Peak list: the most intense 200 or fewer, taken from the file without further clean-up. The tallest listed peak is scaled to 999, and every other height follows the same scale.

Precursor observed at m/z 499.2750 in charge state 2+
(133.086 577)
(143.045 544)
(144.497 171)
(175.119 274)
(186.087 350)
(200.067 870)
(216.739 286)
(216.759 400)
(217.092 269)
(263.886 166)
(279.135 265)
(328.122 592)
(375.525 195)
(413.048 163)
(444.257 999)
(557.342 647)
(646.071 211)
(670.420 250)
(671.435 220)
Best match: (+27.99)-GGGQIIPTAR, 90%
Modifications: formylation on the N-terminus | Molecular formula: C42H72N14O14 | Monoisotopic mass: 996.5352 Da | Bond coverage: 6 of 9 | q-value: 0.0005
Annotation: y1 at 175.119, y4 at 444.257, y5 at 557.342, y6 at 670.420, b2 at 143.045, b3 at 200.067, b4 at 328.122, internal GQ at 186.087

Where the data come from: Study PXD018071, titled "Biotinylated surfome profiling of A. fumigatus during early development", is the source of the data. Taxonomy: Aspergillus fumigatus CEA10. Sample conditions: strain: CEA10; extract: SDS buffer extract. Digestion: trypsin. What were the spectra measured on? Q Exactive HF.